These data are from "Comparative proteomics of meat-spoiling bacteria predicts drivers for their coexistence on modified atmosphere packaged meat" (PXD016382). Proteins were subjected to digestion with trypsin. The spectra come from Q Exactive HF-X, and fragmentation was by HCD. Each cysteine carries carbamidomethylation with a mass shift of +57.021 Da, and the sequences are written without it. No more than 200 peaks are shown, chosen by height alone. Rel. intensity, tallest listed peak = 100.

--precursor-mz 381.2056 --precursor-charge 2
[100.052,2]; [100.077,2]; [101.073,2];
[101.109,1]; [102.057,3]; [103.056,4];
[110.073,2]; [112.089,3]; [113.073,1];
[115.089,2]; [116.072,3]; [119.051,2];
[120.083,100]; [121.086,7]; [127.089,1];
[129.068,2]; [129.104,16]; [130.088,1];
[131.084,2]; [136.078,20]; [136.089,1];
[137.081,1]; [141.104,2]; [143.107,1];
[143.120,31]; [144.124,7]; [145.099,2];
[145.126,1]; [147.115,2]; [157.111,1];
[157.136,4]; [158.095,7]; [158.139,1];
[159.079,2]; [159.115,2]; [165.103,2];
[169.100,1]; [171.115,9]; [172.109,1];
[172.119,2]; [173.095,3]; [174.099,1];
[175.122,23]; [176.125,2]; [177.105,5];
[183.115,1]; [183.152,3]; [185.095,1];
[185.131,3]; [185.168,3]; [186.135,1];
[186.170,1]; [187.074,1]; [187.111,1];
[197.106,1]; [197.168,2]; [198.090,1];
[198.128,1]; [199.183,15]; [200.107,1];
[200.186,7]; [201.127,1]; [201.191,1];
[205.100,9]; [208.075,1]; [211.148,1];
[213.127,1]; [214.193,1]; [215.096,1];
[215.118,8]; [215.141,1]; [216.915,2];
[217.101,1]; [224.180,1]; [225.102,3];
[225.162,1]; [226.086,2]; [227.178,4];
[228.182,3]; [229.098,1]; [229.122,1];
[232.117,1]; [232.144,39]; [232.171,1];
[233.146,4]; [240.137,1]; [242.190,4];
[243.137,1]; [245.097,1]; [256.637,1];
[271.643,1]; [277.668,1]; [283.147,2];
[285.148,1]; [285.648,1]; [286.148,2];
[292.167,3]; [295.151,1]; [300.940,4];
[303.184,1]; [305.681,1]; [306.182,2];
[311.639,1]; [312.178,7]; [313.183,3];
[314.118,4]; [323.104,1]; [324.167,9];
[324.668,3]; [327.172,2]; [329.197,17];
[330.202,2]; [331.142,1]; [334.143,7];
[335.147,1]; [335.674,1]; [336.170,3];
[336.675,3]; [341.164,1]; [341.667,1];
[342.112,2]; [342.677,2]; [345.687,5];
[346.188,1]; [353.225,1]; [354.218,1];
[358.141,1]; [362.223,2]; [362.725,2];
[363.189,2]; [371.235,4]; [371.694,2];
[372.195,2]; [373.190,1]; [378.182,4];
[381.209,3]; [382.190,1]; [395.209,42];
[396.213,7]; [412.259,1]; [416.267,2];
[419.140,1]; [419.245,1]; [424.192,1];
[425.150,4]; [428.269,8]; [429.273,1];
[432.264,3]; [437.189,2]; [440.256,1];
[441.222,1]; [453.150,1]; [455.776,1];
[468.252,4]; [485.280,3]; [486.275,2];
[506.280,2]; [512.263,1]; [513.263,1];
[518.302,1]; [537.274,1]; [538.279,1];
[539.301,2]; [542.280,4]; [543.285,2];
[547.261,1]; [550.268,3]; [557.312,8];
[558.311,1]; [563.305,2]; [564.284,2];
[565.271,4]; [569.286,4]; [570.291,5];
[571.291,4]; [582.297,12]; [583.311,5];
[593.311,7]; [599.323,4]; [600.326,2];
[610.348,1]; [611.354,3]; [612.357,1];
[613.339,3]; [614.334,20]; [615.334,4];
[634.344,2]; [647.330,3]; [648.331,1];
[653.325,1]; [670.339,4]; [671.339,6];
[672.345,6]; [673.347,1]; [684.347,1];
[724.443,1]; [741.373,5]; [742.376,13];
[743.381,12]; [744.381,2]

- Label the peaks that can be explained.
  175.122	y1
232.144	y2
329.197	y3
428.269	y4
557.312	y5
614.334	y6
205.100	b2
334.143	b3
157.111	y1-H2O
158.095	y1-NH3
215.118	y2-NH3
539.301	y5-H2O
512.263	b5-H2O
569.286	b6-H2O
177.105	a2
381.209	precursor 2+
102.057	imm E
112.089	imm R-NH3
120.083	imm F
121.086	imm F isotope
176.125	y1 isotope
233.146	y2 isotope
330.202	y3 isotope
335.147	b3 isotope
429.273	y4 isotope
558.311	y5 isotope
615.334	y6 isotope

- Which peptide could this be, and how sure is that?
  FGEVPGR (confidence 99%)

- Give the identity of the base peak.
  The identity of the m/z 120.083 peak is imm F: the immonium ion of phenylalanine.

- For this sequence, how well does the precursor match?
  Expected m/z 381.2007; deviation +12.9 ppm.

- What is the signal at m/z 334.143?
  m/z 334.143 = b3; the first 3 residues (FGE), charge 1+.